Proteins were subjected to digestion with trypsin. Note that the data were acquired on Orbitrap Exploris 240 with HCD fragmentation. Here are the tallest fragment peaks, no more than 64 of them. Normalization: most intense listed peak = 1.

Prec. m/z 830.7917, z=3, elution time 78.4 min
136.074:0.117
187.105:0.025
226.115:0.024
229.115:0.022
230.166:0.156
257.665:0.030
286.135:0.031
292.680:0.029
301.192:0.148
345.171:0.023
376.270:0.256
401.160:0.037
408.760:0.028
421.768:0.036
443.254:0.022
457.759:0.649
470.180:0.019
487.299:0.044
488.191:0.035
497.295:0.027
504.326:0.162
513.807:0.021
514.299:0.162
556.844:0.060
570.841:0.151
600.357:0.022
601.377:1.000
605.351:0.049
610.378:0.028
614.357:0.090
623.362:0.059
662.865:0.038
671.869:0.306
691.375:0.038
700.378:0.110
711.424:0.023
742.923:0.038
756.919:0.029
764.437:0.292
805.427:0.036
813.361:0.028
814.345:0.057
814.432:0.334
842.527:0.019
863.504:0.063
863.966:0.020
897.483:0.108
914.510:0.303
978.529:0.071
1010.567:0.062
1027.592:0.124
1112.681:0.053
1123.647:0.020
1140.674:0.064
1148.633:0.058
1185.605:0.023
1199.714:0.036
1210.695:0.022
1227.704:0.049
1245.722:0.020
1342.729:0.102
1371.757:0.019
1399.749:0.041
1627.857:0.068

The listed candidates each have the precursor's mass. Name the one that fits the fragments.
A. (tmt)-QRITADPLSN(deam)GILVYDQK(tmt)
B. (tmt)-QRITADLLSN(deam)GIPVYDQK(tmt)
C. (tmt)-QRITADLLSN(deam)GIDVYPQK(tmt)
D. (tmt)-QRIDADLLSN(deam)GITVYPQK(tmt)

It is C, (tmt)-QRITADLLSN(deam)GIDVYPQK(tmt). The counts of b and y ions that match are 5 for A, 18 for B, 25 for C and 10 for D.

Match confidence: 0.99
Ion assignments: 136.074 immonium Y, 226.115 int. PQ, 229.115 int. DL, 230.166 cleaved tag, 257.665 b(2)^2, 286.135 int. N(deam)GI, 292.680 y(3)-NH3^2, 301.192 y(3)^2, 376.270 y(1), 401.160 int. N(deam)GID, 457.759 b(6)^2, 487.299 y(2)-NH3, 497.295 b(2)-NH3, 504.326 y(2), 514.299 b(7)^2, 570.841 b(8)^2, 601.377 y(3), 605.351 b(9)-H2O^2, 610.378 b(3)-NH3, 614.357 b(9)^2, 662.865 b(10)-H2O^2, 671.869 b(10)^2, 691.375 b(11)-H2O^2, 700.378 b(11)^2, 711.424 b(4)-NH3, 756.919 b(12)^2, 764.437 y(4), 805.427 b(13)-H2O^2, 814.432 b(13)^2, 863.504 y(5), 863.966 b(14)^2, 897.483 b(6)-NH3, 914.510 b(6), 978.529 y(6), 1010.567 b(7)-NH3, 1027.592 b(7), 1112.681 a(8), 1123.647 b(8)-NH3, 1140.674 b(8), 1148.633 y(8), 1199.714 a(9), 1227.704 b(9), 1342.729 b(10), 1371.757 a(11), 1399.749 b(11), 1627.857 b(13)